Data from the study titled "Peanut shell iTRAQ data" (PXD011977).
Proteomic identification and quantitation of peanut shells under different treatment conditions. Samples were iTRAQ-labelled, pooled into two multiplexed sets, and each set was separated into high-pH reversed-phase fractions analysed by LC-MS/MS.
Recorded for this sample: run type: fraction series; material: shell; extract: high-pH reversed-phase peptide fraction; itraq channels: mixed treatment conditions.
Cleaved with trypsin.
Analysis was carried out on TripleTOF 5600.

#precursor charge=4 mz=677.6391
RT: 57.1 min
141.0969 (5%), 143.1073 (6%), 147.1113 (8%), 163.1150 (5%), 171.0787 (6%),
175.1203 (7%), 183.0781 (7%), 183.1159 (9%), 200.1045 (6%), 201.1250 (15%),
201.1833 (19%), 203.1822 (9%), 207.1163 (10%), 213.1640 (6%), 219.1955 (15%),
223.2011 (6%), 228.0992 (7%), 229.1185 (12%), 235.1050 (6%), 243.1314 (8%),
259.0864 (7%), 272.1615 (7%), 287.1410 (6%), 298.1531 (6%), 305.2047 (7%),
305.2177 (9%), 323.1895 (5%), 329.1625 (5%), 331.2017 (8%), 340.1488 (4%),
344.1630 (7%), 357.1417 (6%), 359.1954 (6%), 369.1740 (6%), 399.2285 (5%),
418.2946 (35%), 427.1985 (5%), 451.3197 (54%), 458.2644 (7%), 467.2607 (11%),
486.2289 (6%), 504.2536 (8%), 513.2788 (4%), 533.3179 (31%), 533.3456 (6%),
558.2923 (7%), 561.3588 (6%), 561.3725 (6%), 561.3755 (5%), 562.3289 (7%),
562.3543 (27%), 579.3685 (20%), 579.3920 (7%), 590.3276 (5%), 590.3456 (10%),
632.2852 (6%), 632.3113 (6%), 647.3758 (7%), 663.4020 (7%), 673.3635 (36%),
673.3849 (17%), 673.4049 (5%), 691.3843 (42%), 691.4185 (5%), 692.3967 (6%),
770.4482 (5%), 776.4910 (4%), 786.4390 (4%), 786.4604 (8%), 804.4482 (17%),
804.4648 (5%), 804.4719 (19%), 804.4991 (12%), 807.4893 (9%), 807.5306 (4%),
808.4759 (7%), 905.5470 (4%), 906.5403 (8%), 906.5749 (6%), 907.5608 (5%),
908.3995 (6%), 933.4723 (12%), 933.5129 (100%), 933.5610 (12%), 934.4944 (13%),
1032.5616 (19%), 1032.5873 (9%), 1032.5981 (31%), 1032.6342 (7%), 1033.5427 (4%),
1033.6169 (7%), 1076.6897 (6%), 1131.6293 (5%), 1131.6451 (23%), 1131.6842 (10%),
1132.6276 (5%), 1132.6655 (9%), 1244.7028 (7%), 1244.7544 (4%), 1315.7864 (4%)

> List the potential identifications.
[iTRAQ8plex]-LDGTIEVVIAQSTGLVEVQK[iTRAQ8plex]
Conf.: high

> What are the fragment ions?
y(1) 451.3197, y(2) 579.3685, y(4) 807.4893, y(5) 906.5403, b(1) 418.2946, b(2) 533.3179, b(3) 590.3456, b(4) 691.3843, b(5) 804.4719, b(6) 933.5129, b(7) 1032.5873, b(8) 1131.6451, b(9) 1244.7544, b(10) 1315.7864, y(2)-H2O 561.3588, b(5)-H2O 786.4604, a(3) 562.3543, precursor-NH3++++ 673.3849, int GTI 272.1615

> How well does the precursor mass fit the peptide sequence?
The computed m/z is 677.6480; the error is therefore -13.1 ppm.

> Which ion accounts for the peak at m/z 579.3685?
m/z 579.3685 is y(2): the last 2 residues (QK), charge 1+.

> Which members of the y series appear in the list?
y1, y2, y4 and y5.

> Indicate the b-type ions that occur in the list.
b1, b2, b3, b4, b5, b6, b7, b8, b9 and b10.